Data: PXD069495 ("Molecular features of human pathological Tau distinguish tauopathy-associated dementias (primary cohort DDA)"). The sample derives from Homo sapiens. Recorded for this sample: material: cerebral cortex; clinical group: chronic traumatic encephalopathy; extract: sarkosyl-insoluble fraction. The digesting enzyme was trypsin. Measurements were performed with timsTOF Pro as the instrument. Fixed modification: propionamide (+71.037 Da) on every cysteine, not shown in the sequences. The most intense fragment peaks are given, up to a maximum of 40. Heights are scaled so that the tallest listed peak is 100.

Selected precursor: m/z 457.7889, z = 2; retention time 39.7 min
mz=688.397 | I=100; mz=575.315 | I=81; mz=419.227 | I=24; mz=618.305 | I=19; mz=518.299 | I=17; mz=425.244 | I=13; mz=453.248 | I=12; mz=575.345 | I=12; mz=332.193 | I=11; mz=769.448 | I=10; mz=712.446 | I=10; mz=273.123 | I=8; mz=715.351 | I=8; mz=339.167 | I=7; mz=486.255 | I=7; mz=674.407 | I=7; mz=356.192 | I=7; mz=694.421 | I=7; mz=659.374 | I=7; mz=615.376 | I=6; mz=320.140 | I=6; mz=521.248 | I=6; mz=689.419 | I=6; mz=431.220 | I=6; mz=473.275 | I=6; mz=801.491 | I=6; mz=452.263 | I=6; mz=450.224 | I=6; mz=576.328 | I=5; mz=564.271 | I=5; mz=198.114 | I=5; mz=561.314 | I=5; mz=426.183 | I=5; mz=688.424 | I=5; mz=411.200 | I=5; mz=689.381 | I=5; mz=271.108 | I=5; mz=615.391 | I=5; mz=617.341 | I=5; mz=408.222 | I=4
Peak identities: 332.193: y4, 419.227: y5, 518.299: y6, 575.315: y7, 688.397: y8, 801.491: y9, 273.123: internal SGAG
Shortlist:
* LLIGVSGAGK (secure)
Modifications: none | Molecular formula: C41H75N11O12 | Calculated mass: 913.5597 Da | Precursor mass error: +3.9 ppm | Bonds covered: 6 of 9 | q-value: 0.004 | Neutral mass: 913.563 Da | Peptide ends: one end was not made by the enzyme